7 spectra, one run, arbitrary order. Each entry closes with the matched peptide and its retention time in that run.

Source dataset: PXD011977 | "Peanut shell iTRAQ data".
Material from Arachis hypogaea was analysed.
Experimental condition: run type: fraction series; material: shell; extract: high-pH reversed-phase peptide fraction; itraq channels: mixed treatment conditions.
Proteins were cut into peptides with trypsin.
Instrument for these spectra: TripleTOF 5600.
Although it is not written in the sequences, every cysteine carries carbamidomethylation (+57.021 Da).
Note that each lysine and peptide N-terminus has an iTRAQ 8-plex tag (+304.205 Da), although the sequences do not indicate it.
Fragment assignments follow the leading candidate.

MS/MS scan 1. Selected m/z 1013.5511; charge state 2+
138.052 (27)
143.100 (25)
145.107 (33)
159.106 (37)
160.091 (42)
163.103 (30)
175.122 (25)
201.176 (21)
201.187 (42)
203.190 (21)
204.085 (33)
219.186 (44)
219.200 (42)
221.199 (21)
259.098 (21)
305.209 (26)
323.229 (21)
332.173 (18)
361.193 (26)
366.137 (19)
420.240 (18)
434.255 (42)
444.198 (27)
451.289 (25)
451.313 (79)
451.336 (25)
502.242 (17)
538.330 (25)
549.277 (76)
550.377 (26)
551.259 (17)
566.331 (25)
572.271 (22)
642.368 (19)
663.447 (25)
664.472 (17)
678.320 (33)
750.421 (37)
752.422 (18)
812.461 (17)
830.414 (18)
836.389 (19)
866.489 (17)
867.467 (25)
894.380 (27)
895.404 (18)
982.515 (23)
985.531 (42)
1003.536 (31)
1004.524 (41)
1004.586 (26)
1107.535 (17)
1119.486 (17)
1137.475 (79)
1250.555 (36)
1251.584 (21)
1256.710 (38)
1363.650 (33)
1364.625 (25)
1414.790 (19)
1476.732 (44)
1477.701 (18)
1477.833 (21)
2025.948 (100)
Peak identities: y1 at 451.313, y2 at 550.377, y11 at 1477.833, b1 at 434.255, b2 at 549.277, b3 at 678.320, b5 at 894.380, b8 at 1137.475, b9 at 1250.555, b10 at 1363.650, b11 at 1476.732, b8-18 at 1119.486, cleaved tag at 305.209
Putative peptide: EDESEGADILLVK (high)
RT: 23.9 min

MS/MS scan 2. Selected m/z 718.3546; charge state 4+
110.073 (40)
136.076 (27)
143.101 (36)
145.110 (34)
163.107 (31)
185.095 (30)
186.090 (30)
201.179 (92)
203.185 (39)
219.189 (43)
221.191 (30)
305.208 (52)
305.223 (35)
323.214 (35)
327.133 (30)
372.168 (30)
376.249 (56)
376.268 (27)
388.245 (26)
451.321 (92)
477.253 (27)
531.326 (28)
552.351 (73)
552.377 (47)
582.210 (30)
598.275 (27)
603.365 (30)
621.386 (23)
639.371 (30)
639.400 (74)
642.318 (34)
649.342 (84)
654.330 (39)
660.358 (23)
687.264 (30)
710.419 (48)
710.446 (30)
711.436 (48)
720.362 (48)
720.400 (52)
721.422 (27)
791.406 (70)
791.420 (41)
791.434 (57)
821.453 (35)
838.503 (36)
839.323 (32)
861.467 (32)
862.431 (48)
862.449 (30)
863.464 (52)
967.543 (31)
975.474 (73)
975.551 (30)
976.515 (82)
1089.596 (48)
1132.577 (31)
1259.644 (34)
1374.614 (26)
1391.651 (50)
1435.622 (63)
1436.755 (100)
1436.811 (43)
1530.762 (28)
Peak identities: y1 at 451.321, y2 at 552.377, y3 at 639.400, y4 at 710.446, y5 at 838.503, y6 at 967.543, b1 at 376.249, b4 at 649.342, b5 at 720.400, b6 at 791.420, b7 at 862.449, b8 at 976.515, b9 at 1089.596, y3-18 at 621.386, y5-17 at 821.453, y9-17^2 at 654.330, internal PDN at 327.133
Putative peptide: ATGN[Deamidated]AAANLSESGPDNQEQASTK (fairly high)
RT: 8.7 min

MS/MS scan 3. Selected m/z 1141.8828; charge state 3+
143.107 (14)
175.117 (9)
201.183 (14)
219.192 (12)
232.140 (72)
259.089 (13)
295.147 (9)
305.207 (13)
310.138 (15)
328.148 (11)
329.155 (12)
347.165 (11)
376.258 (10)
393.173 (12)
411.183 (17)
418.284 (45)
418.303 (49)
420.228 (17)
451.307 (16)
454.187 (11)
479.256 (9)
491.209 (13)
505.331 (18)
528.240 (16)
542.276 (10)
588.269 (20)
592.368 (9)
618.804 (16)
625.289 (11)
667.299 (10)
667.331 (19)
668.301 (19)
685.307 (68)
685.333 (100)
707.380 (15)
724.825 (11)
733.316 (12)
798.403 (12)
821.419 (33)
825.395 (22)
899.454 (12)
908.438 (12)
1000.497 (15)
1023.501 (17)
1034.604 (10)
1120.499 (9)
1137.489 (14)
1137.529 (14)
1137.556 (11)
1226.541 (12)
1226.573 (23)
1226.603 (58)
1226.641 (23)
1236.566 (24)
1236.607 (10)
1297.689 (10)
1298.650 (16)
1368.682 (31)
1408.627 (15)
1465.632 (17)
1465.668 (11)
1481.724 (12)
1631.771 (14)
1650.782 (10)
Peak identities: y1 at 175.117, y2 at 232.140, y3 at 347.165, y6 at 588.269, y7 at 685.333, y8 at 798.403, y9 at 899.454, y10 at 1000.497, y12 at 1226.603, y14 at 1368.682, b1 at 418.303, b2 at 505.331, b3 at 592.368, b4 at 707.380, b5 at 821.419, y3-18 at 329.155, y7-17 at 668.301, b14-17 at 1631.771, internal PET-18 at 310.138, internal PET at 328.148, internal PETTI at 542.276
Putative peptide: ISSN[Deamidated]NSNNVGDGLAFFIAAPETTIPPGSN[Deamidated]GR (fairly high) / ISSNN[Deamidated]SNNVGDGLAFFIAAPETTIPPGSN[Deamidated]GR (very low)
Localization is not certain.
RT: 51.1 min

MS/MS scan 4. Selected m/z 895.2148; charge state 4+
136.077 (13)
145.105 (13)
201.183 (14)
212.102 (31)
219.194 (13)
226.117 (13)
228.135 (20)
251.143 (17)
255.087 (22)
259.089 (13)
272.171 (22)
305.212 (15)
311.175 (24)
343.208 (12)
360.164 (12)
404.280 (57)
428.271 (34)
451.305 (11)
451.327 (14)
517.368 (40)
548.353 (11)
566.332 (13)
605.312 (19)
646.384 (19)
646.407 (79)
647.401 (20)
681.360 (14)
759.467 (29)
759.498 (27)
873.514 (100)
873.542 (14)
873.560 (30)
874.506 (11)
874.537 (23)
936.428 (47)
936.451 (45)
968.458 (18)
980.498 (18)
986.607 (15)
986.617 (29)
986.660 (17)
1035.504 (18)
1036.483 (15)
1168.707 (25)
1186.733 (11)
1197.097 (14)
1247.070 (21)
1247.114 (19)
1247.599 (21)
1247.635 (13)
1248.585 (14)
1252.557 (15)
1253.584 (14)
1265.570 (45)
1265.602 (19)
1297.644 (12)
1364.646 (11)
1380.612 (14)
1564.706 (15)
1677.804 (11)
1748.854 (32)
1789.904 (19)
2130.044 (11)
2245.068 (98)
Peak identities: y2 at 272.171, y3 at 428.271, y10 at 1265.570, y11 at 1380.612, y13 at 1564.706, y14 at 1677.804, y15 at 1748.854, y20 at 2245.068, y22^2 at 1247.114, b1 at 404.280, b2 at 517.368, b3 at 646.407, b4 at 759.498, b5 at 873.542, b6 at 986.617, b8 at 1186.733, y19-18 at 2130.044, b8-18 at 1168.707, Imm-Y at 136.077, cleaved tag at 305.212
Putative peptide: VLEINLVTFPNVADAILAN[Deamidated]GMFSHYDRPR (fairly high)
RT: 58.6 min

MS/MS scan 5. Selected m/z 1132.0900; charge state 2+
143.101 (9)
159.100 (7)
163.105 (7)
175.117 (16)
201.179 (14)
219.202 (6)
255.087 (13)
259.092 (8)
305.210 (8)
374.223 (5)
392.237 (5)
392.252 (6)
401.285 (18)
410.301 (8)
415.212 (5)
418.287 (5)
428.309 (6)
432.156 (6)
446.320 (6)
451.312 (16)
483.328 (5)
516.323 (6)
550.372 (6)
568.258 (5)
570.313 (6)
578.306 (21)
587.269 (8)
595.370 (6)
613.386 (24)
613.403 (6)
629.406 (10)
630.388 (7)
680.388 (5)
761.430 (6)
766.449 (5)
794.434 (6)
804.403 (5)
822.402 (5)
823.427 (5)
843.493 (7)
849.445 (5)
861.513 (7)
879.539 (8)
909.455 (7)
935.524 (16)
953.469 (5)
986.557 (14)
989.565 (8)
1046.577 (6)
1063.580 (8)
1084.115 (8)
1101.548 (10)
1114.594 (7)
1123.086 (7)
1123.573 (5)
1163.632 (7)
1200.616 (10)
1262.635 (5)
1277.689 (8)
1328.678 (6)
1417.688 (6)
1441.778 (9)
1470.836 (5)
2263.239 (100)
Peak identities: y1 at 175.117, y3 at 401.285, y4 at 516.323, y5 at 629.406, y8 at 986.557, y12 at 1441.778, b1 at 392.252, b3 at 578.306, b6 at 935.524, b7 at 1063.580, b9 at 1277.689, p-18^2 at 1123.086, p at 2263.239
Putative peptide: SADMLLQVDELDLDLIR (high)
RT: 56.0 min

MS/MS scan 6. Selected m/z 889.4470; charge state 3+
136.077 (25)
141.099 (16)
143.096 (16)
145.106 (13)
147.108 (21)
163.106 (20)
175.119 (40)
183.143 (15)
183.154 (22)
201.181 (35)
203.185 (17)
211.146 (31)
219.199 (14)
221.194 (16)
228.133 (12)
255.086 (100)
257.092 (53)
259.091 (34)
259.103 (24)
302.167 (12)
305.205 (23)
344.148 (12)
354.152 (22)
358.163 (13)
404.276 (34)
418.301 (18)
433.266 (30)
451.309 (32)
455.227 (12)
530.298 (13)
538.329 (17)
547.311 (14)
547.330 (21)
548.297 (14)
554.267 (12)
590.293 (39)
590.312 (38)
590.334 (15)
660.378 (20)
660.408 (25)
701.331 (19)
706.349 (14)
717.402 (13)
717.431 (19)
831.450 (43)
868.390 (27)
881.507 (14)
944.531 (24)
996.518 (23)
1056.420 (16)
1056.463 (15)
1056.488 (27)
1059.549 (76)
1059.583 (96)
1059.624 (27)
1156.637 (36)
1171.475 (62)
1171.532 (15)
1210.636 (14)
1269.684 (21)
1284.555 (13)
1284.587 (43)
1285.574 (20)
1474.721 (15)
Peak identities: y1 at 175.119, y5 at 590.312, y7 at 868.390, y9 at 1056.463, y10 at 1171.475, y11 at 1284.587, b1 at 433.266, b2 at 547.311, b3 at 660.408, b4 at 717.431, b6 at 831.450, b7 at 944.531, b8 at 1059.583, b9 at 1156.637, b2-17 at 530.298, internal LGG at 228.133, Imm-Y at 136.077
Putative peptide: QNLGGGLDPLLLN[Deamidated]GMYDQGMVR (high)
RT: 44.6 min

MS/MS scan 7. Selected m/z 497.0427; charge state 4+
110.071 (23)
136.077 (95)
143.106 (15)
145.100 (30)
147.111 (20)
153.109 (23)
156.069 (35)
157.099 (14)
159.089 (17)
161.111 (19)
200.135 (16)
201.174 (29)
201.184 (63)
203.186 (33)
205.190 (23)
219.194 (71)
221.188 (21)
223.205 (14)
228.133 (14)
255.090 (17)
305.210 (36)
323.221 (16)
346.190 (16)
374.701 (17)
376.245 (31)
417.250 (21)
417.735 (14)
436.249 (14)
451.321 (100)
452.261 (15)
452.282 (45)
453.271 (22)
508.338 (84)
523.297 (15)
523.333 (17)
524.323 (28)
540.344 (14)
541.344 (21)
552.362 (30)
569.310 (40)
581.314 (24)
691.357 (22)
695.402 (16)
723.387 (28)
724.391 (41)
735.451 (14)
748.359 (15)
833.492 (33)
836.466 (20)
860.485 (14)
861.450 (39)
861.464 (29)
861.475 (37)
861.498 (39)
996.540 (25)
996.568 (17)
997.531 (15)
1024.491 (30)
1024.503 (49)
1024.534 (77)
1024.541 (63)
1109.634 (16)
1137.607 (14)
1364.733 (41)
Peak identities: y1 at 451.321, y2 at 508.338, b3 at 691.357, b3^2 at 346.190, b4^2 at 374.701, b5 at 861.475, b6 at 1024.534, b7 at 1137.607, b7^2 at 569.310, b9 at 1364.733, a6 at 996.540, Imm-Y at 136.077, cleaved tag at 305.210
Putative peptide: RN[Deamidated]DGIYIINLGK (fairly high)
RT: 23.5 min